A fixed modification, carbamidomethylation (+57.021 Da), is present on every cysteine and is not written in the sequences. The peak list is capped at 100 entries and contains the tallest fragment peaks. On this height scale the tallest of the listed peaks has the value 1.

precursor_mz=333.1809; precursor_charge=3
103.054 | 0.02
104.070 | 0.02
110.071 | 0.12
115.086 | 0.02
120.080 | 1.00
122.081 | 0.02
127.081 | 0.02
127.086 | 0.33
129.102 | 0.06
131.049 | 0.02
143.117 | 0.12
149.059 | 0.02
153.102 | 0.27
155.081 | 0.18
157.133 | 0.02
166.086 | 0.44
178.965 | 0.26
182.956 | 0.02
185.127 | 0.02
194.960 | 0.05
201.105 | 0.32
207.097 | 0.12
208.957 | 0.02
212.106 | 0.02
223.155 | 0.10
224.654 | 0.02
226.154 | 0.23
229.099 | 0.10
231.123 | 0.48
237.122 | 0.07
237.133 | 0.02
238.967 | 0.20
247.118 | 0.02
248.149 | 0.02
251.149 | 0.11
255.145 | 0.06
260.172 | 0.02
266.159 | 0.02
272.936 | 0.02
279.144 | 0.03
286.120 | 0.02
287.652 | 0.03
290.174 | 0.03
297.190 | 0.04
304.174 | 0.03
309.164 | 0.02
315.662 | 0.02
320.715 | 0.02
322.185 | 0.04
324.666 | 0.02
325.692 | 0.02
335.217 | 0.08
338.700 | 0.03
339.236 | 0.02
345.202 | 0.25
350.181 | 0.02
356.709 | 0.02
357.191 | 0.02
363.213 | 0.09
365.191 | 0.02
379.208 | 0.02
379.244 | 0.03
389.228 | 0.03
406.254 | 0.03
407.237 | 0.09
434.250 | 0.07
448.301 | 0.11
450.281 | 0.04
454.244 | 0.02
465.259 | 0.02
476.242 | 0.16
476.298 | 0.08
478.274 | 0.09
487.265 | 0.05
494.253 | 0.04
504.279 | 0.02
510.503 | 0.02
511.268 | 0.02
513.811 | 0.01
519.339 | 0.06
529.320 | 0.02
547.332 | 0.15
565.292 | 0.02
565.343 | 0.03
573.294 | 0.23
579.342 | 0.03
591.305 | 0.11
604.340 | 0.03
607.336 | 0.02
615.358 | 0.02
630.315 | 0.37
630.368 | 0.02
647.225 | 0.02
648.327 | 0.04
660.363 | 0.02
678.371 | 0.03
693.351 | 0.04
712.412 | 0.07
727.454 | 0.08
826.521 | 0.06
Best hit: GPMPKHIAF, 99%
Modified residues: none
Calculated monoisotopic mass: 996.5215 Da
Precursor mass error: -0.6 ppm
Backbone bonds with an ion: 7 of 8
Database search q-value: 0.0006
Source protein: Dehydrodolichyl diphosphate synthase complex subunit DHDDS (DHDDS, Q86SQ9)
Location: 23-31
Observed mass: 996.521 Da
Interpreted peaks: Imm-H at 110.071; Imm-F at 120.080; a2 at 127.086; b2 at 155.081; y1 at 166.086; y2 at 237.122; b3 at 286.120; b6-H2O++ at 315.662; int. HIA at 322.185; b6++ at 324.666; y6++ at 356.709; int. PKH at 363.213; int. KHI at 379.244; int. KHIA at 450.281; int. PMPK at 454.244; int. PKHI at 476.298; y4 at 487.265; int. MPKH at 494.253; b5 at 511.268; int. PKHIA at 547.332; int. PMPKH at 591.305; y5 at 615.358; b6-H2O at 630.315; b6 at 648.327; y6 at 712.412

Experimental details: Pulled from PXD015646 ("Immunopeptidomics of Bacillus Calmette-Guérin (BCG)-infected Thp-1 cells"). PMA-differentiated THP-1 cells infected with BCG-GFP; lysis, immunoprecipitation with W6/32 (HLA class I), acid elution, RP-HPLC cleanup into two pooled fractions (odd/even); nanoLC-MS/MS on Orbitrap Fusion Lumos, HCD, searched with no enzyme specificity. Sample details: organism: Homo sapiens infected with Mycobacterium bovis BCG; strain: THP-1; material: macrophage-like cells (PMA-differentiated); treatment: infection with BCG-GFP; extract: HLA class I-bound peptides (W6/32 immunoprecipitation); fraction: pooled odd HPLC fractions. The peptides were not produced by a protease digestion step. Data acquired on Orbitrap Fusion Lumos.